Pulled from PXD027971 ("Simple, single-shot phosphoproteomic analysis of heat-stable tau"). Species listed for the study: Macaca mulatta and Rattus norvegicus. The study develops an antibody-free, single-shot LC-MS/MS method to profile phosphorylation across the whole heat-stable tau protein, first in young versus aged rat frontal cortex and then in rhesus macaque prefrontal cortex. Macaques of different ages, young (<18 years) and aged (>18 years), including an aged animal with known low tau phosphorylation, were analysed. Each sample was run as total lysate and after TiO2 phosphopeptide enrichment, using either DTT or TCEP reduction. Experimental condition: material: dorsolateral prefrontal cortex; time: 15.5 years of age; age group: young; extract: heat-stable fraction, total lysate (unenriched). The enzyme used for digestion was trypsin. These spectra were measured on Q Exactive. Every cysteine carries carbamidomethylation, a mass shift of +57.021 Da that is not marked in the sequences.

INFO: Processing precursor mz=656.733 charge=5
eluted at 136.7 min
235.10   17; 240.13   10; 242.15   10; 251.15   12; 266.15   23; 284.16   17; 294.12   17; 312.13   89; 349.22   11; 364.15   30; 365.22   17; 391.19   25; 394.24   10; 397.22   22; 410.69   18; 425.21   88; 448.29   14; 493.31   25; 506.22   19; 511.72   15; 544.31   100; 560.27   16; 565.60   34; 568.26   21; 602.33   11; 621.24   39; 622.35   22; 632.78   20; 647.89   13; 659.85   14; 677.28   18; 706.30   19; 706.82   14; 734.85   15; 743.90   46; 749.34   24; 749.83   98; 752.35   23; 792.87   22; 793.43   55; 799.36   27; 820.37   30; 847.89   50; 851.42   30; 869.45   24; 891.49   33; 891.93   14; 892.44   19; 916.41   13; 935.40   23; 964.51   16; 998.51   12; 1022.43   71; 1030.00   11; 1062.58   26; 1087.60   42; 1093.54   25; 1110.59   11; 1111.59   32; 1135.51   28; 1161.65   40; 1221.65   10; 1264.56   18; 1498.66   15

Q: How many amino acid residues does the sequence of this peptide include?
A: Its length is 30 residues.

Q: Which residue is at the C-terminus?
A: Residue: arginine (R).

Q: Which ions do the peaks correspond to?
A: internal-SF at 235.10; internal-HL at 251.15; internal-PPA at 266.15; internal-PVS at 284.16; b3-H2O at 294.12; b3 at 312.13; internal-SFE at 364.15; internal-PPAV at 365.22; y3 at 391.19; internal-KPPA at 394.24; a4 at 397.22; y7(2+) at 410.69; b4 at 425.21; y4 at 506.22; y9(2+) at 511.72; internal-PVSFE at 560.27; y15(3+) at 565.60; y10(2+) at 568.26; y5 at 621.24; y11(2+) at 632.78; b12(2+) at 659.85; b14(2+) at 743.90; y6 at 749.34; y13(2+) at 749.83; b7 at 752.35; b15(2+) at 793.43; y14(2+) at 799.36; y7 at 820.37; y15(2+) at 847.89; b8 at 851.42; b17(2+) at 891.49; y8 at 935.40; b9 at 964.51; y9 at 1022.43; y19(2+) at 1030.00; b10 at 1093.54; y10 at 1135.51; b11 at 1221.65; y11 at 1264.56; y13 at 1498.66

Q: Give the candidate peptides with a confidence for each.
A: SSHLPTEVIEKPPAVPVSFEISDAKDDSER, 99%

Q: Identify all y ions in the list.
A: y3, y4, y5, y6, y7, y8, y9, y10, y11, y13, y14, y15 and y19.

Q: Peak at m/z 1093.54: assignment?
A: m/z 1093.54 is labelled b10, which refers to the first 10 residues (SSHLPTEVIE), charge 1+.